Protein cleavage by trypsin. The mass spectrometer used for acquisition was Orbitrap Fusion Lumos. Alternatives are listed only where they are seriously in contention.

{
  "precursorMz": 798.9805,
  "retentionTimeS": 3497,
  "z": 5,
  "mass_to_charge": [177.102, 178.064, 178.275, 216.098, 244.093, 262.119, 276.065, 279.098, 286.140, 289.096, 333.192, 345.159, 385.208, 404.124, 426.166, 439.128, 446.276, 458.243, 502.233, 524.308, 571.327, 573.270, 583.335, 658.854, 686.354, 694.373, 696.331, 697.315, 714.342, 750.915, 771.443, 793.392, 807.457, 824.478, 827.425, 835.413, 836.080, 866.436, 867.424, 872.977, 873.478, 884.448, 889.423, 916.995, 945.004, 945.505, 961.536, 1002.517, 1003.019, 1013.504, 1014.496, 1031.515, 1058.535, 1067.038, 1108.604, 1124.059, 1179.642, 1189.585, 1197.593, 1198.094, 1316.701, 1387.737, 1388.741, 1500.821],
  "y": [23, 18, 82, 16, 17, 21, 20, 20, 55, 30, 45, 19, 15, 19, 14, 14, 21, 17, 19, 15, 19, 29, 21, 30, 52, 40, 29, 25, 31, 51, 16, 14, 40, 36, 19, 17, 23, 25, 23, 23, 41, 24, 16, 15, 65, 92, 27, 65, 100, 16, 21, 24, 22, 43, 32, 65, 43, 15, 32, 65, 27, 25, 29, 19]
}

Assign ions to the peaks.
y_18++ 13C at 1003.02, y_17++ 13C at 945.51, y_17++ at 945.00, y_20++ at 1124.06, y_21++ 13C at 1198.09, y_18++ at 1002.52, b_3+ at 286.14, y_13++ at 750.92, y_2+ at 333.19, y_10+ at 1179.64, y_19++ at 1067.04, y_15++ 13C at 873.48, y_12++ at 694.37, y_14++ at 807.46, y_7+ at 824.48, y_21++ at 1197.59, y_9+ at 1108.60, b_8+ at 714.34, y_11++ at 658.85, internal C[Carbamidomethyl]Q at 289.10, b_8-H2O+ at 696.33, y_12+ 13C at 1388.74, y_8+ at 961.54, y_11+ at 1316.70, b_10-H2O+ at 866.44, b_8-NH3+ at 697.32, y_12+ at 1387.74, b_10+ at 884.45, b_11+ at 1031.52, y_15++ at 872.98, b_10-NH3+ at 867.42, y_19-NH3++ at 1058.54, internal FN at 262.12, y_3+ at 446.28, b_11-NH3+ at 1014.50, y_4+ at 583.34, internal YD at 279.10, internal DC[Carbamidomethyl] at 276.07, y_13+ at 1500.82, internal DC[Carbamidomethyl]Q at 404.12, b_9+ at 827.43, internal NE at 244.09, internal NT at 216.10, b_11-H2O+ at 1013.50, b_4+ at 385.21, internal FYD at 426.17, internal YDC[Carbamidomethyl] at 439.13

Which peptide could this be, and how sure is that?
VGEVGGNTLGFYDC[Carbamidomethyl]QFNEDGSMIIAHAFHGALHLWK
Conf.: firm, 99%
Lower-ranked matches: -